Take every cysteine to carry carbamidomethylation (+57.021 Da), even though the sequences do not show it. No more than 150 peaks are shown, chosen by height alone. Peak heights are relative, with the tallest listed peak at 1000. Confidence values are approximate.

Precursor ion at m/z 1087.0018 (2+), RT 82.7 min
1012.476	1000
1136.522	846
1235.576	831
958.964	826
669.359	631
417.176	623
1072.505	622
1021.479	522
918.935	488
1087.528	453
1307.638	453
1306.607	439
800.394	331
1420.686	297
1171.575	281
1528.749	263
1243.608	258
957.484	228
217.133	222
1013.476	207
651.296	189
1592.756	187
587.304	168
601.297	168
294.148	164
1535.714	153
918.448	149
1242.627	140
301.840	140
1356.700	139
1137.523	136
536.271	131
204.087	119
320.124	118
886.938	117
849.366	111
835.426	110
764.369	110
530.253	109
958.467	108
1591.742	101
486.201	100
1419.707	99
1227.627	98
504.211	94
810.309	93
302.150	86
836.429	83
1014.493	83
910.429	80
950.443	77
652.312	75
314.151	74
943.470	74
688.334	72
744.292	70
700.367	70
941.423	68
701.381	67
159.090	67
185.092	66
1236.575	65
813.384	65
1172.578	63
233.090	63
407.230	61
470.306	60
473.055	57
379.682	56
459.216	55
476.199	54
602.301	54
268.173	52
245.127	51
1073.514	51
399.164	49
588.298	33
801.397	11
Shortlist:
1) YSSPFGDLAVDGEAIDELM(+15.99)K	confident
PTMs: oxidation on M19
Monoisotopic mass: 2171.9933 Da
Precursor error: -1.9 ppm
Intensity explained: 45%
Bond coverage: 13 of 19
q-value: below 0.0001
Observed mass: 2171.989 Da
Stretches of unproven order: Y1-S3, P4-F5, G6-D7, G12-E13, M19-K20
What each peak is:
ion	m/z
y2 +M(+15.99)K	294.148
y3 +L	407.230
y4 +E	536.271
y5 +D	651.296
y6 +I	764.369
y7 +A	835.426
y9 +GE	1021.479
y10 +D	1136.522
y11 +V	1235.576
y12 +A	1306.607
y13 +L	1419.707
y15 +GD	1591.742
y17++ +PF	918.448
y5-CH4SO	587.304
y9-CH4SO	957.484
y10-CH4SO	1072.505
y11-CH4SO	1171.575
b2-H2O	233.090
b3-H2O	320.124
b4-H2O	417.176
b8-H2O	849.366
int PFG	302.150
int PFGDLA	601.297
int PFGDLA isotope	602.301
y7 isotope	836.429
y10-CH4SO isotope	1073.514
y10 isotope	1137.523
y11-CH4SO isotope	1172.578
y11 isotope	1236.575
y15 isotope	1592.756

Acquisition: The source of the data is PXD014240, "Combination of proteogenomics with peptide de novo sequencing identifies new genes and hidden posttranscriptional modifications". Derived from Sordaria macrospora. Sample details: strain: R19027 (wild type); genotype: wild type; genome: PRJNA391581; material: mycelium; time: 7 days; medium: BMM liquid medium; method: trypsin digestion, pH 8. Protease used: trypsin.